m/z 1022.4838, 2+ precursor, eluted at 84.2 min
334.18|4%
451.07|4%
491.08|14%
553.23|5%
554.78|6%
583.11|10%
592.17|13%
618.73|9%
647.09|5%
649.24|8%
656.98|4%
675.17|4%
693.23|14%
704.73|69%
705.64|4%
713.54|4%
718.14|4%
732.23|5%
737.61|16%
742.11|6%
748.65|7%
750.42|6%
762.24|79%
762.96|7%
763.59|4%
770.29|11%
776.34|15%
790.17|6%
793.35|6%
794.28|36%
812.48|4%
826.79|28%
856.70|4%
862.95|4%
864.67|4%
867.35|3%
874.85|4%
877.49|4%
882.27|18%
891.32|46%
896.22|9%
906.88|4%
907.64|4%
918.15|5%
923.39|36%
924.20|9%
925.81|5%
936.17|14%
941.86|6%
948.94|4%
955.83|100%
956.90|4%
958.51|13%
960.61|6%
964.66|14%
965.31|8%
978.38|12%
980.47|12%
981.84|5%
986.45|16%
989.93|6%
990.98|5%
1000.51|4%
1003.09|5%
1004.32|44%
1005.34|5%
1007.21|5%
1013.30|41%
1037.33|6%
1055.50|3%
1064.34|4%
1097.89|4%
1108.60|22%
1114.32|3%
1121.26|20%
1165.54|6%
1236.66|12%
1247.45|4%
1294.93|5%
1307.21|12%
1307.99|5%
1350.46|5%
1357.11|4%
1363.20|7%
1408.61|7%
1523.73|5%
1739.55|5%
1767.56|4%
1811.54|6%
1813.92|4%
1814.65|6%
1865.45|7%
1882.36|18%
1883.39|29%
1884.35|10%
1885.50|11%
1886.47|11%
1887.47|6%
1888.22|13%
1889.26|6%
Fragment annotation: 936.17 [y9], 1007.21 [y10], 1064.34 [y11], 1121.26 [y12], 1307.21 [y14], 737.61 [b1], 794.28 [b2], 923.39 [b3], 980.47 [b4], 1037.33 [b5], 1108.60 [b6], 1165.54 [b7], 1236.66 [b8], 618.73 [b8^2], 1408.61 [b10], 704.73 [b10^2], 1523.73 [b11], 762.24 [b11^2], 826.79 [b12^2], 891.32 [b13^2], 955.83 [b14^2], 790.17 [y7-H2O], 918.15 [y9-H2O], 776.34 [b2-H2O], 1013.30 [p-H2O^2], 924.20 [b3 iso1]
Sequences that fit: {"(tmtpro)-K(tmtpro)GQ(deam)GGAGAGDDEEED": 0.98}
Theoretical neutral mass: 2042.9526 Da | Explained intensity: 53% | Bonds covered: 13 of 14 | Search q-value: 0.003 | Precursor neutral mass: 2042.953 Da | Stretches of unproven order: G9-D10

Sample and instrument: Species sampled: Mus musculus. The proteins were cleaved with trypsin. Setup: Orbitrap Fusion Lumos, CID. MS2 resolution: low (0.5 m/z tolerance).